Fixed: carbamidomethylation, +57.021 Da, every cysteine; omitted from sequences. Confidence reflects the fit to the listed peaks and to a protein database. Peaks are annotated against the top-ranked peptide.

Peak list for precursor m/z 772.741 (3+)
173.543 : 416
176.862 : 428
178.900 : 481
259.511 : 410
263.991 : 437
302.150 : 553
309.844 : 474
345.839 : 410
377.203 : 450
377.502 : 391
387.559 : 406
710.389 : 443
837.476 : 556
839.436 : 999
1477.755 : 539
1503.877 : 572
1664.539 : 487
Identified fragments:
- y3 +TEK, 377.203
- y7, 837.476
- y13, 1477.755
- b8, 839.436
Best hit: ERGAPLNTPVTEDVFSILTEK (prob. 0.60)

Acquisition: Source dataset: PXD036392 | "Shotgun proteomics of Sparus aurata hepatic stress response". Sample origin: Sparus aurata. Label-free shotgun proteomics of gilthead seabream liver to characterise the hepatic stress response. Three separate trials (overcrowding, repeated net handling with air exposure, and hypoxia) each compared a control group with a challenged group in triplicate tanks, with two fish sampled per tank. Experimental condition: material: liver; trial: net handling; time: 45 days. Protease: trypsin. Mass spectrometer: Q Exactive.